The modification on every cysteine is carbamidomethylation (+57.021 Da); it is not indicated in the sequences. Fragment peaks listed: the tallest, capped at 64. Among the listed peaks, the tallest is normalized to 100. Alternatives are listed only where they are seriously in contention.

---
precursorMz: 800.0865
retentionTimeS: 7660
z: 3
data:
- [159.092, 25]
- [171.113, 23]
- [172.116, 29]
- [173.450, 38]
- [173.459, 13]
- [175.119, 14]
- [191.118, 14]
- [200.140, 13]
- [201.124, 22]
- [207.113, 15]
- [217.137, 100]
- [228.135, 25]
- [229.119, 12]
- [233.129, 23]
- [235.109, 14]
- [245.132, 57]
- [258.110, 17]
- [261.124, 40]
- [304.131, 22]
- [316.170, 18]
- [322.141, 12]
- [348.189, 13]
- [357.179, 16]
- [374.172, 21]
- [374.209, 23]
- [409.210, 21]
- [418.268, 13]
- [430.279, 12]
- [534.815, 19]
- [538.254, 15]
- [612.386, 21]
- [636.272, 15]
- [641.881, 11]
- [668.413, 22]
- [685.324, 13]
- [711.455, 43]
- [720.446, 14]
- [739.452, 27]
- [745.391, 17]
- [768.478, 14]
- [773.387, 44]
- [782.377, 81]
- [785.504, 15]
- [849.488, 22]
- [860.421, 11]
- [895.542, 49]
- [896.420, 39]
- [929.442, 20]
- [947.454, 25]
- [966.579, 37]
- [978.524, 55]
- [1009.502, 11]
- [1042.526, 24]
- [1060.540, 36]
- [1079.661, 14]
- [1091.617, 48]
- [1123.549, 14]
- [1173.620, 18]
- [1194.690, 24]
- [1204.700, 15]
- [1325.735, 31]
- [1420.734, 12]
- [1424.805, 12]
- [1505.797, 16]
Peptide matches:
1. AVSFSIPYIFFEGGHSVIVNSK (prob. 0.60)
Assignments: y3 at 348.189, y13 at 1420.734, b2 at 171.113, b9 at 978.524

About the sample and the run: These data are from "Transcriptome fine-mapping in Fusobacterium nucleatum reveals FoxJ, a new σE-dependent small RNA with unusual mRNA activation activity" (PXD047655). Origin (species): Fusobacterium nucleatum subsp. nucleatum ATCC 23726. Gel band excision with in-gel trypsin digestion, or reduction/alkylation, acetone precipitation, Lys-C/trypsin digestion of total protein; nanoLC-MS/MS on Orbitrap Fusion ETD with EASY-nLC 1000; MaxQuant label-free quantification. Conditions of this sample: strain: ATCC 23726; material: cells; genome: NZ_CP028109.1. Proteins were cut into peptides with trypsin. Spectra were acquired by HCD fragmentation; the instrument was Orbitrap Fusion.